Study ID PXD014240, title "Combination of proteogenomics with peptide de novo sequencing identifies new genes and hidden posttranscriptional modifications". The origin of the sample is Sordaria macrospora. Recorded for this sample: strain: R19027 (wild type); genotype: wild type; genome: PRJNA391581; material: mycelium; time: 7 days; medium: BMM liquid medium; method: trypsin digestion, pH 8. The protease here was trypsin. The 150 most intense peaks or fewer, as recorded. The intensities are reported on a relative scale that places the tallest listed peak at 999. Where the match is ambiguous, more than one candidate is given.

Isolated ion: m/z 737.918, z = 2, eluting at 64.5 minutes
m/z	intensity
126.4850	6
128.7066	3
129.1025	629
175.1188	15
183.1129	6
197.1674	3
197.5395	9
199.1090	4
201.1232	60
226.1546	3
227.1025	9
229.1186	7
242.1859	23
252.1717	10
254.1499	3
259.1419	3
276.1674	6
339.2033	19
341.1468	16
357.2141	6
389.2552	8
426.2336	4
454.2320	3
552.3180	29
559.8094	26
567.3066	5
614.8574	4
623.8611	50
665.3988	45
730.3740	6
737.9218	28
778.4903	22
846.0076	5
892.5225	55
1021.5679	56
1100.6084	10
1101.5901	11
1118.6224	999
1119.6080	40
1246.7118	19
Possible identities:
- DLKPENLLYLTR [very strong, 99%]
PTMs: none; Chemical formula: C67H111N17O20; Calculated monoisotopic mass: 1473.8191 Da; Matched intensity: 68%; Bond coverage: 10 of 11; Protein: calcium/calmodulin-dependent protein kinase (SMACR_04619, A0A8S9A796); Position in protein: 142-153; Stretches of unproven order: D1-L2
Labelled peaks:
y1+	175.1188
internal-PE-CO	199.1090
a2+	201.1232
internal-KP	226.1546
internal-PE	227.1025
b2+	229.1186
internal-LK	242.1859
y2-NH3+	259.1419
y2+	276.1674
b3-H2O+	339.2033
internal-PEN	341.1468
b3+	357.2141
y3+	389.2552
internal-PENL	454.2320
y4+	552.3180
y9++	559.8094
y10-H2O++	614.8574
y10++	623.8611
y5+	665.3988
internal-PENLLY	730.3740
prec++	737.9218
y6+	778.4903
y7+	892.5225
y8+	1021.5679
y9-H2O+	1100.6084
y9-NH3+	1101.5901
y9+	1118.6224
y10+	1246.7118